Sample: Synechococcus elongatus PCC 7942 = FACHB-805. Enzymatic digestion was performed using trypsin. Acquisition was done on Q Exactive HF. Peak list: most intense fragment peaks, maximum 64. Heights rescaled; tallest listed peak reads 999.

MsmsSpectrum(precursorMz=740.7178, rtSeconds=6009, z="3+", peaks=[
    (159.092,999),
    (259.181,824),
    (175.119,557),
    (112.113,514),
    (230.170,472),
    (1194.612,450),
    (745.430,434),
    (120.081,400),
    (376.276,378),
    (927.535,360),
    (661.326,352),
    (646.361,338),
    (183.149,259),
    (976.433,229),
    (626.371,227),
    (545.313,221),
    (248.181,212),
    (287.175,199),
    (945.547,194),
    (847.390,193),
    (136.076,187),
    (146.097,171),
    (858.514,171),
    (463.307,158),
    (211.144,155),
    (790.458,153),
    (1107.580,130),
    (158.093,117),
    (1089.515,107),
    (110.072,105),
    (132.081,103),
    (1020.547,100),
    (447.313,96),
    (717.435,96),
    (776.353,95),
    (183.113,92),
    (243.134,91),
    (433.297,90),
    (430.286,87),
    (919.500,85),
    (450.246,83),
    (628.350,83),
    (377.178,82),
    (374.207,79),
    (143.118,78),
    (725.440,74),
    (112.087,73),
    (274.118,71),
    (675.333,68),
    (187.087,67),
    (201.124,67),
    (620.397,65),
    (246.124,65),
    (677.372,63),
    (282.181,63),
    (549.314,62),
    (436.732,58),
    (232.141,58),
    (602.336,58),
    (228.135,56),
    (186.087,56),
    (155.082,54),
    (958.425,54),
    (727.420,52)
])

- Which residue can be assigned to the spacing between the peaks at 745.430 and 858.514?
  The match is leucine or isoleucine (L/I): gap 113.084, residue mass 113.084.

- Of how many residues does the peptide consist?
  18 residues.

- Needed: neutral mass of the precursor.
  It comes to 2219.132 Da, via (m/z − 1.00728) × 3.

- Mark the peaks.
  175.119 (y1 +R) | 377.178 (y3 +SD) | 661.326 (y6 +GNL) | 776.353 (y7 +D) | 847.390 (y8 +A) | 976.433 (y9 +E) | 1089.515 (y10 +L) | 430.286 (b2 +[TMT6plex]-TV) | 545.313 (b3 +D) | 646.361 (b4 +T) | 745.430 (b5 +V) | 858.514 (b6 +L) | 945.547 (b7 +S) | 158.093 (y1-NH3) | 958.425 (y9-H2O) | 628.350 (b4-H2O) | 727.420 (b5-H2O) | 927.535 (b7-H2O) | 717.435 (a5) | 183.113 (internal TV-H2O) | 201.124 (internal TV) | 228.135 (internal NL) | 243.134 (internal LE) | 246.124 (internal SW-CO) | 274.118 (internal SW) | 112.087 (imm R-NH3) | 159.092 (imm W) | 230.170 (cleaved tag)

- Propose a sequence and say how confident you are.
  [TMT6plex]-TVDTVLSWLEADGNLSDR
Match confidence: 0.99

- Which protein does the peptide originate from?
  Magnesium protoporphyrin IX methyltransferase (sek0031, Q8GMR1), residues 45 to 62; the same sequence is also encoded elsewhere (other genes: 1).